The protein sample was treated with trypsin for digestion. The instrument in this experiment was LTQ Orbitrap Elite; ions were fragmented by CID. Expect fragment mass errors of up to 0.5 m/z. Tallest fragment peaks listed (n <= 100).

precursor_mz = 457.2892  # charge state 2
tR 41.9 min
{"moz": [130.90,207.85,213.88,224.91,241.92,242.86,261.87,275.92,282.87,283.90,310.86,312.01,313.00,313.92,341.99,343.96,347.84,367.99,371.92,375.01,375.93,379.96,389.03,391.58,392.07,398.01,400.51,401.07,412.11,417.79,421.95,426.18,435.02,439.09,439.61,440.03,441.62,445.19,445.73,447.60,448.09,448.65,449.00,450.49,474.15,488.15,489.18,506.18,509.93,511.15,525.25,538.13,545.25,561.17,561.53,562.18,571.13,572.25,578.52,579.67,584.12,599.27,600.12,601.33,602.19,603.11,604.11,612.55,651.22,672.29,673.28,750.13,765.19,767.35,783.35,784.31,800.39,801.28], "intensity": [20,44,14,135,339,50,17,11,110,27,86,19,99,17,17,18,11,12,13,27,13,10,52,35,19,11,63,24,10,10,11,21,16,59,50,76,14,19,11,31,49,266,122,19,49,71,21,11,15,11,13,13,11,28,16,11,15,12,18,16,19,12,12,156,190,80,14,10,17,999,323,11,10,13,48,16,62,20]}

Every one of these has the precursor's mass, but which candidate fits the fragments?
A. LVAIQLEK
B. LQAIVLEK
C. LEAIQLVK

(B)

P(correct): 99%
Ion assignments:
m/z 224.91: b2-NH3
m/z 241.92: b2
m/z 313.00: b3
m/z 389.03: y3
m/z 426.18: b4
m/z 449.00: prec-NH3++
m/z 488.15: y4
m/z 489.18: y4 iso1
m/z 601.33: y5
m/z 672.29: y6
m/z 673.28: y6 iso1
m/z 783.35: y7-NH3
m/z 784.31: y7-NH3 iso1
m/z 800.39: y7
m/z 801.28: y7 iso1